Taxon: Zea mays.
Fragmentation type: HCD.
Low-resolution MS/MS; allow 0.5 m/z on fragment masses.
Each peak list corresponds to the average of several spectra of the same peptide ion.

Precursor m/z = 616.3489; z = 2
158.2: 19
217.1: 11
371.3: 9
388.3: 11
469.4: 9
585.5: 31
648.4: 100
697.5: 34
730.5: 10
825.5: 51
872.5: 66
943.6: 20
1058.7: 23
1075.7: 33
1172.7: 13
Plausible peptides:
1. RQALDLFVNR - 0.99
PTMs: none
Peaks accounted for: y5 (648.4), b6 (697.5), y9 (1075.7), y9-NH3 (1058.7), b8 (943.6), y1-NH3 (158.2), y3 (388.3), y3-NH3 (371.3), b4 (469.4)